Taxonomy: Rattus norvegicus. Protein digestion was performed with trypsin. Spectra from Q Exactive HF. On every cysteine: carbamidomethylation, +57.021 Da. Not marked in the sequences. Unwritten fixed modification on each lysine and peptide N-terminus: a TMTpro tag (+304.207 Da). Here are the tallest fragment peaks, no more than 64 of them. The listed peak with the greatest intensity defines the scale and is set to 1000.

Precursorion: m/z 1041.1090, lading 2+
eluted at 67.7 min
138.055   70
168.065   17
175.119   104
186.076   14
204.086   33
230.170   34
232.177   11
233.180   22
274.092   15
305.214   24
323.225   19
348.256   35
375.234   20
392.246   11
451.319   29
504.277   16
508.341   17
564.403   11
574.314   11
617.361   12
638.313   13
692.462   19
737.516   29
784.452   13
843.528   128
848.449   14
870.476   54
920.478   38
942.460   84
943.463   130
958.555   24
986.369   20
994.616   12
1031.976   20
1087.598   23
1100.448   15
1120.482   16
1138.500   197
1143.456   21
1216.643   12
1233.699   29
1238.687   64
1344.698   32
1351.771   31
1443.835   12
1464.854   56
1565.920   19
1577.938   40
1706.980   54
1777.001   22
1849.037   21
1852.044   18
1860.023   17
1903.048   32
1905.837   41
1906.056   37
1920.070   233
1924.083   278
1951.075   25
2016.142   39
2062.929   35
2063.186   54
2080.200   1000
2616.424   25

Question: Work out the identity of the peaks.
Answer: 175.119 y1+; 375.234 y3+; 504.277 y4+; 617.361 y5+; 843.528 y7+; 958.555 y8+; 1087.598 y9+; 1216.643 y10+; 1344.698 y11+; 737.516 b1+; 994.616 b3+; 1238.687 b5+; 1351.771 b6+; 1464.854 b7+; 1577.938 b8+; 1706.980 b9+; 305.214 cleaved tag

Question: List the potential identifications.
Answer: KQEEDLLIEISR
Match confidence: very strong, 99%
Could also be: none in contention

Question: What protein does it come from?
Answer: Choline/ethanolamine kinase (Chkb, O54783), residues 333 to 344.

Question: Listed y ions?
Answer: y1, y3, y4, y5, y7, y8, y9, y10 and y11.

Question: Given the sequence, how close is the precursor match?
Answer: We calculate m/z 1041.1085, so the error is +0.4 ppm.

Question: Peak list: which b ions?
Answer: b1, b3, b5, b6, b7, b8 and b9.